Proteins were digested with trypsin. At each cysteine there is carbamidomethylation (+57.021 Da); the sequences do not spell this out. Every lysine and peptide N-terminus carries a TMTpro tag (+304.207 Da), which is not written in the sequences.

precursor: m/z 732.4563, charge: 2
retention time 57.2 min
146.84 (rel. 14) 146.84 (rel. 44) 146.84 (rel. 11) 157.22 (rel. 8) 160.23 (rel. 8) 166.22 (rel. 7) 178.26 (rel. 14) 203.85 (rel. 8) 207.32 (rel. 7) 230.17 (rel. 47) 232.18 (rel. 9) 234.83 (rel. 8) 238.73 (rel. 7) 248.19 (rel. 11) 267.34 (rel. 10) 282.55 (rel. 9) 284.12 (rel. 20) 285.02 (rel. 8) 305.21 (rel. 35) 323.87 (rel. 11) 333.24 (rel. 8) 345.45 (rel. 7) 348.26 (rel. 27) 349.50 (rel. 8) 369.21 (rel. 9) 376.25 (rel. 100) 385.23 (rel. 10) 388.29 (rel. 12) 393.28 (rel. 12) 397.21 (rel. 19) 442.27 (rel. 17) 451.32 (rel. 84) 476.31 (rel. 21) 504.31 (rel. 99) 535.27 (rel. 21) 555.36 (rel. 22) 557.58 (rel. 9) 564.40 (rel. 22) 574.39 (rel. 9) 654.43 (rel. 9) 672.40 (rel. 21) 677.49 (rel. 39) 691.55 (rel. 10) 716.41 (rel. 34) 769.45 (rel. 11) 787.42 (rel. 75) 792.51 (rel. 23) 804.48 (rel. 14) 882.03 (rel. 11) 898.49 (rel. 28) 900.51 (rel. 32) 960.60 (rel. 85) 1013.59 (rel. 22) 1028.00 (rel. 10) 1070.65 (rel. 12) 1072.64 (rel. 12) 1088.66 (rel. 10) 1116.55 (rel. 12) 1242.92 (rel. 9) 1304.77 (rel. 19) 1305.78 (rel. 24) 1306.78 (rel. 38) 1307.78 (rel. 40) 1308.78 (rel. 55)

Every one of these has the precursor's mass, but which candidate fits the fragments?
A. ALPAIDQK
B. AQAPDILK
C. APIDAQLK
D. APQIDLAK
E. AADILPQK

B. Ion types: b and y; matched: 4 for A, 12 for B, 6 for C, 4 for D and 4 for E.

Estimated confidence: 0.85
Lower-ranked matches: AQPADILK 0.10
Interpreted peaks for the first candidate:
b1 376.25
b2 504.31
y6 960.60
y1 451.32
b5 787.42
y3 677.49
intact tag 305.21
b6 900.51
a1 348.26
y4 792.51
y2 564.40
b7 1013.59
a2 476.31
b4 672.40
internal APD 284.12
internal APDI 397.21
y7-H2O 1070.65
y7 1088.66